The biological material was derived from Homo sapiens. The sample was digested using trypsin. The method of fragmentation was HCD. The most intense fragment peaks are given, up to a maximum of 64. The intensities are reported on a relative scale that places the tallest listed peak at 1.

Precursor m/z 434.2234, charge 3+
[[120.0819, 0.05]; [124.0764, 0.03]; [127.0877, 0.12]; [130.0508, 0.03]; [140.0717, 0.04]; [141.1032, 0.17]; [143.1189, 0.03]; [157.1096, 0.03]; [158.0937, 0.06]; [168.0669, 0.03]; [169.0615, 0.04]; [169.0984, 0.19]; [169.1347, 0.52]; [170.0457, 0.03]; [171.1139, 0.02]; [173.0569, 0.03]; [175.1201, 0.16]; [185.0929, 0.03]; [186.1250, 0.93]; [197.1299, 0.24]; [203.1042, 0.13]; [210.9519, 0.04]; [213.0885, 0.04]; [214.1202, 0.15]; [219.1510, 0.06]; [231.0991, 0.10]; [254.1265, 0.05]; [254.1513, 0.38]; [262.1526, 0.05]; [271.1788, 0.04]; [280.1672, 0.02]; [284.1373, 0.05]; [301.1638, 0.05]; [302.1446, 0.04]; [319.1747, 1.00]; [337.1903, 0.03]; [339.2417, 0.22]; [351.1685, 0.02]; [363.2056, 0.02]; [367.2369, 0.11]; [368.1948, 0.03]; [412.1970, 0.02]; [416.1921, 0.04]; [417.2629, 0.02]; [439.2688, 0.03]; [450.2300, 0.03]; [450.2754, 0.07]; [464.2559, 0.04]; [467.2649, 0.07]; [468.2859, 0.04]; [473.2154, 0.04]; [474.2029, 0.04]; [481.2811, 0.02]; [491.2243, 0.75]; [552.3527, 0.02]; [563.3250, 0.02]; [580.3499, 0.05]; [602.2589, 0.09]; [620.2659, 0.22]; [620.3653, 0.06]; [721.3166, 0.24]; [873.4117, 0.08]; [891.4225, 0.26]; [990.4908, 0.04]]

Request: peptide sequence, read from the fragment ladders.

Precursor m/z = 434.2234, charge = 3+, neutral mass = 1299.648 Da.

y series, C-terminal residue first, counted from water plus a proton (19.018):
y1 175.1201: +156.1023 = R
y2 262.1526: +87.0325 = S
y3 319.1747: +57.0221 = G
y5 491.2243: +172.0496 = a gap, perhaps D + G
y6 620.2659: +129.0416 = E
y7 721.3166: +101.0507 = T
y9 891.4225: +170.1059 = a gap, perhaps A + V, or G + L/I
y10 990.4908: +99.0683 = V
MH+ - last y ion: 310.16 = a stretch of undetermined residues

Take a proton (1.007) as the start and read the b series from the N-terminus:
b2 214.1202: +213.1129 = a gap, perhaps G + R, or N + V
b? 467.2649: +253.1447 = a gap, perhaps P + R
b? 580.3499: +113.0850 = L/I

Given the precursor mass, the b ion at 214.1202 and the y ion at 990.4908 break bonds that are 97.05 apart: P
Given the precursor mass, the b ion at 467.2649 and the y ion at 891.4225 break bonds that are 57.02 apart: G

Sequence with mass gaps: {213.1129}PVGLTE{172.0496}GSR. I and L are not distinguished.

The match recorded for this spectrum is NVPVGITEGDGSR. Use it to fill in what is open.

213.1129 Da is NV, whose residues add up to 213.111.
172.0496 Da is GD, whose residues add up to 172.048.
Total: 1299.642 Da calculated, 1299.648 Da from the precursor.

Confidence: 0.99
Ions assigned: 143.1189 (internal-GI-CO) | 157.1096 (y1-H2O) | 158.0937 (y1-NH3) | 169.1347 (internal-VP-CO) | 171.1139 (internal-GI) | 173.0569 (internal-GD) | 175.1201 (y1) | 186.1250 (a2) | 197.1299 (internal-VP) | 203.1042 (internal-TE-CO) | 213.0885 (internal-TE-H2O) | 214.1202 (b2) | 231.0991 (internal-TE) | 254.1513 (internal-PVG) | 262.1526 (y2) | 301.1638 (y3-H2O) | 302.1446 (y3-NH3) | 319.1747 (y3) | 367.2369 (internal-PVGI) | 416.1921 (y4-H2O) | 439.2688 (a5) | 467.2649 (b5) | 468.2859 (internal-PVGIT) | 473.2154 (y5-H2O) | 474.2029 (y5-NH3) | 491.2243 (y5) | 552.3527 (a6) | 563.3250 (b6-NH3) | 580.3499 (b6) | 602.2589 (y6-H2O) | 620.2659 (y6) | 721.3166 (y7) | 873.4117 (y9-H2O) | 891.4225 (y9) | 990.4908 (y10)